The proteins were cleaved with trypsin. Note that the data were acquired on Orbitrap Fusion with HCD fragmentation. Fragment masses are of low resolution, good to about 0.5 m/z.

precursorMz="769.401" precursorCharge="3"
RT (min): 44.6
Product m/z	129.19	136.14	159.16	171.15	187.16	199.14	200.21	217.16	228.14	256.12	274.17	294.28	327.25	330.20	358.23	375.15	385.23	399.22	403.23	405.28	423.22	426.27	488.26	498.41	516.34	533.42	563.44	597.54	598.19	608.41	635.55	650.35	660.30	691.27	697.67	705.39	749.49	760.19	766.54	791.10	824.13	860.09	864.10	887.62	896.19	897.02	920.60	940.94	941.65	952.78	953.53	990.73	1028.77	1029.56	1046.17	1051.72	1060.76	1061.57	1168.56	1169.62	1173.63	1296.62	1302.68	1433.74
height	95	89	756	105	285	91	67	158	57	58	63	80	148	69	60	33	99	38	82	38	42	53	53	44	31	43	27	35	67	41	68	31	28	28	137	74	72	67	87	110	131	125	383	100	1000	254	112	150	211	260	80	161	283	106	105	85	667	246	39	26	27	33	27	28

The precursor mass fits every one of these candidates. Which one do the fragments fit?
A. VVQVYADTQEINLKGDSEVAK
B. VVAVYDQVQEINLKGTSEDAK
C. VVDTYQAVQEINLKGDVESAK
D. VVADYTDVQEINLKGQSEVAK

Choose A, VVQVYADTQEINLKGDSEVAK. Matching the b and y ions to the spectrum gives 15 for A, 4 for B, 8 for C and 5 for D.

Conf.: 0.99
Peak labels: y1-H2O (129.19); immonium Y (136.14); y3++ (159.16); a2 (171.15); b2 (199.14); b3 (327.25); b4 (426.27); y5-NH3 (516.34); y5 (533.42); b6 (660.30); y7 (705.39); y14++ (766.54); y15++ (824.13); b16++ (887.62); y17++ (940.94); y18++ (990.73); y10 (1060.76); y10 M+1 (1061.57); y11 (1173.63); y12 (1302.68)